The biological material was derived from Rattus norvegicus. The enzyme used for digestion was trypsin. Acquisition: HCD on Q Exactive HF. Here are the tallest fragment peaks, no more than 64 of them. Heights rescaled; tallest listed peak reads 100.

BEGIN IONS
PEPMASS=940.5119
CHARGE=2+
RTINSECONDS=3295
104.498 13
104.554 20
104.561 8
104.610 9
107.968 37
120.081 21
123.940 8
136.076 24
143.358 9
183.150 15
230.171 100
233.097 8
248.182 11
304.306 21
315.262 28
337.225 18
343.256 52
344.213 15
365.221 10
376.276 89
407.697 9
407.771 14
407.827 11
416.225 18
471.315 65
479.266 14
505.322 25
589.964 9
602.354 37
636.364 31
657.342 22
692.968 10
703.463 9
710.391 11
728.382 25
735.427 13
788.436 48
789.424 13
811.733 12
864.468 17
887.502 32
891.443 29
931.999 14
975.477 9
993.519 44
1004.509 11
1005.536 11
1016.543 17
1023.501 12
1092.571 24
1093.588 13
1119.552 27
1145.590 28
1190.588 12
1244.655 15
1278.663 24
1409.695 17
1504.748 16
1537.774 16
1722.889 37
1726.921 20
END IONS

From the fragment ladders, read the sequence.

The neutral mass of the precursor (m/z 940.5119, 2+) is 1879.009 Da.

y series, C-terminal residue first, counted from water plus a proton (19.018):
y1 376.276: +357.258 = K(+229.16)
y2 505.322: +129.046 = E
y3 636.364: +131.042 = M
y4 735.427: +99.063 = V
y5 864.468: +129.041 = E
y6 993.519: +129.051 = E
y7 1092.571: +99.052 = V
y8 1278.663: +186.092 = W
y9 1409.695: +131.032 = M
Step from the final y ion to the whole peptide (MH+): 470.32 = a gap that fits L/I + Q, after taking off the terminal +229.16 (order open)

b ions, from the N-terminus, starting at a proton (1.007):
b1 343.256: +342.249 = L/I with the terminal +229.16
b2 471.315: +128.059 = Q
b3 602.354: +131.039 = M
b4 788.436: +186.082 = W
b5 887.502: +99.066 = V
b6 1016.543: +129.041 = E
b7 1145.590: +129.047 = E
b8 1244.655: +99.065 = V
b10 1504.748: +260.093 = a gap that fits E + M (order open)
From the final b ion to the whole peptide (MH+ minus water): 357.26 = K(+229.16)

The match is [TMT6plex]-LQMWVEEVMEK[TMT6plex] (calculated mass 1878.999 Da). The ladders do not distinguish L from I.

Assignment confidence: 0.99
Matched peaks: 230.171 cleaved tag, 315.262 a1, 343.256 b1, 376.276 y1, 471.315 b2, 505.322 y2, 602.354 b3, 636.364 y3, 735.427 y4, 788.436 b4, 864.468 y5, 887.502 b5, 931.999 precursor-NH3 2+, 993.519 y6, 1016.543 b6, 1092.571 y7, 1145.590 b7, 1244.655 b8, 1278.663 y8, 1409.695 y9, 1504.748 b10, 1537.774 y10